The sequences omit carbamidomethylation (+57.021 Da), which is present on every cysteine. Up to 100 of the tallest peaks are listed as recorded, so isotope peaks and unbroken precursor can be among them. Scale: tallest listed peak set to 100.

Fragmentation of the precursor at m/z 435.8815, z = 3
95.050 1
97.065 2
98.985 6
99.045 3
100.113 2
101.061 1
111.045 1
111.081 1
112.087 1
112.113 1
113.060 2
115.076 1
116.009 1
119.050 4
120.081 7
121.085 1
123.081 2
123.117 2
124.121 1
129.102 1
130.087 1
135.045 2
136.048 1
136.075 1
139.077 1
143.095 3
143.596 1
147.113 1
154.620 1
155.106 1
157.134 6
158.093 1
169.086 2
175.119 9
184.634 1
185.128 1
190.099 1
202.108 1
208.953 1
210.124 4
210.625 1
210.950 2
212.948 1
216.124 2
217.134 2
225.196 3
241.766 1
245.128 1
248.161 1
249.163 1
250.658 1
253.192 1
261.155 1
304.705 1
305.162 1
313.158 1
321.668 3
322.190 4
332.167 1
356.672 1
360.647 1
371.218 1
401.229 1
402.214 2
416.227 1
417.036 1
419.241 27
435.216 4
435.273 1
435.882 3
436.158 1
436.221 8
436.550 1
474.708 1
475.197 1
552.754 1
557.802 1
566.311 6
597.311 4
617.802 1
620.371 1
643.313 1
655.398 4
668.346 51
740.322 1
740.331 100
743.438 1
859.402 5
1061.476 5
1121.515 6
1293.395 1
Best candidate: ALLAAFDFPFR plus a calcium ion in place of two protons (+37.947 Da), site not determined
Probability correct: 0.90
Source protein: Large ribosomal subunit protein uL5 (rplE, A0A0M7J699)
Organism: Enterobacter cloacae
Fragment assignments: 112.087 = R-NH3 immonium; 120.081 = F immonium; 121.085 = F immonium isotope; 157.134 = a2; 158.093 = y1-NH3; 175.119 = y1; 185.128 = b2; 210.124 = y3(2+); 210.625 = y3(2+) isotope; 217.134 = int(FP-CO); 245.128 = int(FP); 305.162 = y2-NH3; 322.190 = y2; 401.229 = y3-H2O; 402.214 = y3-NH3; 419.241 = y3; 435.882 = parent(3+); 566.311 = y4; 617.802 = y10(2+); 740.331 = b7; 1121.515 = y9

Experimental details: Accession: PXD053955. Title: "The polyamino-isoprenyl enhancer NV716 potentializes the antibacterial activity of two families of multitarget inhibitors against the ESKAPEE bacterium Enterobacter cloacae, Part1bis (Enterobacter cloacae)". organism=Enterobacter cloacae. Conditions of this sample: strain: ATCC 23355; material: cell lysate; extract: streptavidin enrichment of click-labelled proteins. Proteins were digested with trypsin. Instrument of acquisition: Q Exactive Plus. Where isotope peaks gave a fragment's charge, it was converted to its singly charged m/z.